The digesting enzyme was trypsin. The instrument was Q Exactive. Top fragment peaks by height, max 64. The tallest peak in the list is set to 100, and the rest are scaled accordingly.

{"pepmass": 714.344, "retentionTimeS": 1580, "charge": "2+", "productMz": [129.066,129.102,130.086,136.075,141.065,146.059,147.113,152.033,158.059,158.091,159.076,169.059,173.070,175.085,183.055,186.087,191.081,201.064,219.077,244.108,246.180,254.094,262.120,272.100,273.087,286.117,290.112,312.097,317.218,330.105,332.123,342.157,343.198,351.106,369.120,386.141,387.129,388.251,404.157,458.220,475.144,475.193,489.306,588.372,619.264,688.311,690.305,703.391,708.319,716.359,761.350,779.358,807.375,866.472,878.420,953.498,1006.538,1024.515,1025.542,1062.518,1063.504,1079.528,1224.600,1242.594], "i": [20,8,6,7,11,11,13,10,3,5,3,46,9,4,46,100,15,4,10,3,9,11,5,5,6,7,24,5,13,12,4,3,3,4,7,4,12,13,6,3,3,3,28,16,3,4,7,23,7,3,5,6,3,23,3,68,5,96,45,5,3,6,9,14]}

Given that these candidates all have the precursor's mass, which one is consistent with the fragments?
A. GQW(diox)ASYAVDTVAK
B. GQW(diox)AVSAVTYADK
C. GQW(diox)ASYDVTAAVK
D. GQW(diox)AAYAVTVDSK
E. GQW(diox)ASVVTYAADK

C. b and y ions matched: 10 for A, 7 for B, 14 for C, 8 for D and 8 for E.

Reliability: very likely, 90%
What each peak is: b2 (186.09); y10 (1024.52); y9 (953.50); b2-NH3 (169.06); y5 (489.31); internal W(diox)A (290.11); y8 (866.47); y7 (703.39); y6 (588.37); y11 (1242.59); y1 (147.11); y4 (388.25); y3 (317.22); b3-NH3 (387.13); internal AS-H2O (141.07); y2 (246.18); y11-H2O (1224.60); y1-H2O (129.10); imm Y (136.08); b3 (404.16); y1-NH3 (130.09); a2 (158.09); internal W(diox)A-CO (262.12); y10-H2O (1006.54); b3-H2O (386.14); internal AS (159.08); y7-H2O 2+ (343.20); b4 (475.19)